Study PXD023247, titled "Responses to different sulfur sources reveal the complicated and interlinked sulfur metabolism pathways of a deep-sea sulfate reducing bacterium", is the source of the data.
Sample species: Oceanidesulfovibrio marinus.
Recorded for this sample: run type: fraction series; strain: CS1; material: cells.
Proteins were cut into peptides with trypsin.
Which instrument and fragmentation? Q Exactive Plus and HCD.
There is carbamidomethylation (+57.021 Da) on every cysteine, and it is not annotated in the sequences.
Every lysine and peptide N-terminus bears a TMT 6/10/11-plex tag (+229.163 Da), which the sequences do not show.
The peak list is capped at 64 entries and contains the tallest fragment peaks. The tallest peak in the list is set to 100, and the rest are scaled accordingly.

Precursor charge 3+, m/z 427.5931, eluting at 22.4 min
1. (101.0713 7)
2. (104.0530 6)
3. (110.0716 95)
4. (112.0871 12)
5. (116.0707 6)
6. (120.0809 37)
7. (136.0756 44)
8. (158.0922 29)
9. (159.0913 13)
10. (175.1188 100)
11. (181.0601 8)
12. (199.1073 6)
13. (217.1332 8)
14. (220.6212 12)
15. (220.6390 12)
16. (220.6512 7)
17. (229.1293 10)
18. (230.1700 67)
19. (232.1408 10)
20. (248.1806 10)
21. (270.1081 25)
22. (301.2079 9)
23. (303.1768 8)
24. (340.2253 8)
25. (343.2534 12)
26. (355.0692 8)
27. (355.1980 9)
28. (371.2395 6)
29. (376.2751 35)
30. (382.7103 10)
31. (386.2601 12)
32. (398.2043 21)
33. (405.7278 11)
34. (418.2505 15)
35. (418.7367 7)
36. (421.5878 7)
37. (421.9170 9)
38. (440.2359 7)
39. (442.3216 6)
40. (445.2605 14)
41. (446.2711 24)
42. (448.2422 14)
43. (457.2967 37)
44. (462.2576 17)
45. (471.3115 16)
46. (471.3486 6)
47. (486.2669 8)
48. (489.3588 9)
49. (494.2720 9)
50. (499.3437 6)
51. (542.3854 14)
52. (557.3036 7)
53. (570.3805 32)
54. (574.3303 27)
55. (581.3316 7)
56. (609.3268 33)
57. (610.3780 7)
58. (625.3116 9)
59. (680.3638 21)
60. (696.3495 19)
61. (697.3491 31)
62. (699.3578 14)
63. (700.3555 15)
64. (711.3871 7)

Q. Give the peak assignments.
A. 175.1188 y1; 446.2711 y4; 574.3303 y5; 711.3871 y6; 343.2534 b1; 457.2967 b2; 570.3805 b3; 418.2505 b5²⁺; 158.0922 y1-NH3; 557.3036 y5-NH3; 445.2605 b6-NH3²⁺; 542.3854 a3; 421.5878 prec-H2O³⁺; 421.9170 prec-NH3³⁺; 101.0713 imm Q; 110.0716 imm H; 112.0871 imm R-NH3; 230.1700 tag ion

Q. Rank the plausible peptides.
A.
1. INIHQASLR (99%)

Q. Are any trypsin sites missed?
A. No missed cleavages.

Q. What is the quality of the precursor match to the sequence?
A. Taking 427.5927 as the calculated m/z, the error equals +0.9 ppm.

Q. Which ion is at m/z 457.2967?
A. That peak, m/z 457.2967, is b2: the first 2 residues (IN), charge 1+.